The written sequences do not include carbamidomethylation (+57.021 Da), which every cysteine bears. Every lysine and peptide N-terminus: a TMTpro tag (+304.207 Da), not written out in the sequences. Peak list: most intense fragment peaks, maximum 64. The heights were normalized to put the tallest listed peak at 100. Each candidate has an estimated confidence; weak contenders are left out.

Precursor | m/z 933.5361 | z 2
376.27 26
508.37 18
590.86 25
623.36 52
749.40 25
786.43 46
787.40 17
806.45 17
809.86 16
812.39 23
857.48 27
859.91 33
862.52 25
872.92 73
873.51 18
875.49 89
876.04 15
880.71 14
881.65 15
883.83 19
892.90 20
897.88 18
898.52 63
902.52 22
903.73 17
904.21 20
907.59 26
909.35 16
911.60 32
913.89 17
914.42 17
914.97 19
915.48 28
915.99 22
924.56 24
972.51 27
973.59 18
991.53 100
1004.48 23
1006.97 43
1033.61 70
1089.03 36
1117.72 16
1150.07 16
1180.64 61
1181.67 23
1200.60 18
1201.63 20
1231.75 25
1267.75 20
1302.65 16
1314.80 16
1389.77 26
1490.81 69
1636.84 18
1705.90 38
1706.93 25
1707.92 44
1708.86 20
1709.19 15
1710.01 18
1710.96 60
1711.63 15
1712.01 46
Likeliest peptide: ATSANLEPLLLTYR, probability 99%
Chemical formula: C78[13C]7H141N19[15N]2O25
Calculated monoisotopic mass: 1865.0583 Da
Precursor error: -0.4 ppm
Bonds covered: 9 of 13
From protein: HTH domain of SpoOJ/ParA/ParB/repB family protein (KY5_1692, A0A291Q4K7)
Peaks accounted for: 376.27 = b1, 749.40 = b5, 857.48 = y7-18, 862.52 = b6, 875.49 = y7, 924.56 = prec-18(2+), 991.53 = b7, 1004.48 = y8, 1117.72 = y9, 1201.63 = b9, 1231.75 = y10, 1302.65 = y11, 1314.80 = b10, 1389.77 = y12, 1490.81 = y13

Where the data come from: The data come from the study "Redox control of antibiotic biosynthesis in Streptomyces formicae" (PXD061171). The sample was taken from Streptomyces formicae. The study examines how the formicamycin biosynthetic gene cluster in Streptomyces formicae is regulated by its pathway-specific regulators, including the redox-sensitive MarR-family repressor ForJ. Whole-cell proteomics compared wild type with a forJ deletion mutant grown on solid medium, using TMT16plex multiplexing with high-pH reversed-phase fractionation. Recorded for this sample: material: whole-cell biomass; medium: SFM agar; time: 5 days growth. Protein cleavage by trypsin. Precursors were fragmented using CID; instrument: Orbitrap Eclipse. Fragments were measured at unit resolution, so match them within 0.5 m/z.